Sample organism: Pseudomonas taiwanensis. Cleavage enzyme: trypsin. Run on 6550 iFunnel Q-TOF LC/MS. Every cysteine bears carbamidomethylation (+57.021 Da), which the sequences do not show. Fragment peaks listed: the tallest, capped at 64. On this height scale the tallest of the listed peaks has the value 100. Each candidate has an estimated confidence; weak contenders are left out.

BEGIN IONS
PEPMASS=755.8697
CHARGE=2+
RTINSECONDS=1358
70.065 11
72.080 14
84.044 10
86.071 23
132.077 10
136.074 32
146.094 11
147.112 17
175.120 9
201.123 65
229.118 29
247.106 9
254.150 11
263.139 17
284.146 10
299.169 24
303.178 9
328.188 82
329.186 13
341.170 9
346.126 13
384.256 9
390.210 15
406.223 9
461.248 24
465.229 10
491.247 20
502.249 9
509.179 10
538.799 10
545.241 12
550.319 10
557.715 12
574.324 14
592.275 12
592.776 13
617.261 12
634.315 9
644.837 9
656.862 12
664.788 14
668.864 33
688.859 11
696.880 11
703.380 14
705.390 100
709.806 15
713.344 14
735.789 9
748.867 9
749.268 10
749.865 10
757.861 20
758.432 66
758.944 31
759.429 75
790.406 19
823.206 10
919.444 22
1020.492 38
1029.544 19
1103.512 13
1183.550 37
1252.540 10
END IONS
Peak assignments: 72.080 immonium V, 84.044 immonium E-H2O, 136.074 immonium Y, 175.120 y1, 201.123 a2, 229.118 b2, 303.178 y2, 328.188 b3, 346.126 int. ESE, 390.210 y3, 461.248 y4, 491.247 b4, 574.324 y5, 592.275 y10^2, 592.776 y10^2 13C, 703.380 y6, 790.406 y7, 919.444 y8, 1020.492 y9, 1103.512 b10-H2O, 1183.550 y10
Candidates:
#1 DIVYTESELASQR (prob. 99%)
Modified residues: none | Calculated mass: 1509.7311 Da | Precursor mass error: -4.1 ppm | Matched intensity: 40% | Observed mass: 1509.725 Da